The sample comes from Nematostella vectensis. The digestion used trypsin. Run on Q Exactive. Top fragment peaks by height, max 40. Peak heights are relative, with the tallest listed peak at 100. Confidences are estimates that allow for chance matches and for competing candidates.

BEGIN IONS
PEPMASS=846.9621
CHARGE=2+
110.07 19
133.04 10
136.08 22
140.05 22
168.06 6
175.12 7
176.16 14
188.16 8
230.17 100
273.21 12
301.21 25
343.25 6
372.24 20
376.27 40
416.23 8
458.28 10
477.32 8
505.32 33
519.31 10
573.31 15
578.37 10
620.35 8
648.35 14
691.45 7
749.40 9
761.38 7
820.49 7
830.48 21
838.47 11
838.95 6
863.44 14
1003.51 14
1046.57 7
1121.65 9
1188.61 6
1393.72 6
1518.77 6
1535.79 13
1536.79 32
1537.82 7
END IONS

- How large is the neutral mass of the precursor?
  The calculation (m/z − 1.00728) × 2 returns 1691.910 Da.

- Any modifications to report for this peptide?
  Yes. Mods: a TMT 6/10/11-plex tag on the N-terminus and a TMT 6/10/11-plex tag on K11.

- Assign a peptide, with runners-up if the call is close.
  [TMT6plex]-AAFETNPLDEK[TMT6plex]
How sure: 99%

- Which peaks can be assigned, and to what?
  {"y1": 376.27, "y2": 505.32, "y3": 620.35, "y5": 830.48, "b1": 301.21, "b2": 372.24, "b3": 519.31, "b4": 648.35, "b5": 749.40, "b6": 863.44, "b9": 1188.61, "a1": 273.21, "whole tag": 230.17}

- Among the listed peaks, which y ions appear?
  y1, y2, y3 and y5.

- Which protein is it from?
  Tudor domain-containing protein (NEMVEDRAFT_v1g246510, A7SP53), residues 621 to 631.

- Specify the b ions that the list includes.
  b1, b2, b3, b4, b5, b6 and b9.